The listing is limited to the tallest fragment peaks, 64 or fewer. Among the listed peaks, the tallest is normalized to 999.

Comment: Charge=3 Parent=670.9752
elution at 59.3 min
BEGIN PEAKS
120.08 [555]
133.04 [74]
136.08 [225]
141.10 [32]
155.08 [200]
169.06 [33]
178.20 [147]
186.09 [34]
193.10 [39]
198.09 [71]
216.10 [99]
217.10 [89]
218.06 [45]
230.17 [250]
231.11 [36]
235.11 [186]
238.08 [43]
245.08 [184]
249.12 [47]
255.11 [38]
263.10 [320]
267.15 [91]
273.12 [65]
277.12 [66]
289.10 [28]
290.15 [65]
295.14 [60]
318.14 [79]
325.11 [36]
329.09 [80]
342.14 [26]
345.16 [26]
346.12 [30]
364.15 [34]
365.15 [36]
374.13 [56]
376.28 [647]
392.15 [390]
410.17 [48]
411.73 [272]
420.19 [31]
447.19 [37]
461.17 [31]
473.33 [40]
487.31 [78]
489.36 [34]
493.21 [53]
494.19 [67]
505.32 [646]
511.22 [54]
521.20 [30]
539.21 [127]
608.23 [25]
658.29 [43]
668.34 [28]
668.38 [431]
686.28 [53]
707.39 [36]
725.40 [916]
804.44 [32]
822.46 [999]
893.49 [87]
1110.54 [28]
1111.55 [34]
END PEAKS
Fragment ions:
- 120.08: imm(F)
- 133.04: imm(C(cam))
- 136.08: imm(Y)
- 155.08: internal PG
- 186.09: internal QG
- 198.09: internal SQ-H2O
- 216.10: internal SQ
- 218.06: internal GC(+57.02)
- 230.17: cleaved tag
- 235.11: a2
- 245.08: internal DE
- 249.12: internal EF-CO
- 255.11: internal SQG-H2O
- 263.10: b2
- 267.15: internal FF-CO
- 273.12: internal SQG
- 277.12: internal EF
- 289.10: internal GC(+57.02)A
- 295.14: internal FF
- 318.14: internal PGY
- 346.12: internal QGC(+57.02)
- 364.15: a3
- 374.13: b3-H2O
- 376.28: y1
- 392.15: b3
- 411.73: y5(2+)
- 420.19: internal FSQG
- 447.19: internal PGYE
- 487.31: y2-H2O
- 505.32: y2
- 511.22: a4
- 521.20: b4-H2O
- 539.21: b4
- 658.29: a5
- 668.38: y3
- 686.28: b5
- 707.39: y4-H2O
- 725.40: y4
- 804.44: y5-H2O
- 822.46: y5
- 893.49: y6
- 1110.54: y8
- 1111.55: y8 M+1
Interpretation: FDEFFSQGC(+57.02)APGYEK(+229.16)
Estimated confidence: secure
Mods: carbamidomethylation on C9 and a TMT 6/10/11-plex tag on K15 | Formula: C89[13C]4H128N19[15N]O28S | Theoretical neutral mass: 2009.9032 Da | Precursor error: +0.3 ppm | Backbone bonds with an ion: 11 of 14 | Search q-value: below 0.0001 | Residues whose order the peaks leave open: F1-D2, S6-Q7, G8-C9

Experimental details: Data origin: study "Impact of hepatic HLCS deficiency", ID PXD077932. Sample origin: Mus musculus. Conditions of this sample: run type: fraction series; material: liver; genotype: Hlcs floxed; time: 24 h fasted; tmt mix: eGFP-injected control and iCre-injected Hlcs liver knockout; fraction: 16. Protein cleavage by trypsin. Run on Orbitrap Fusion Lumos, fragmented with HCD.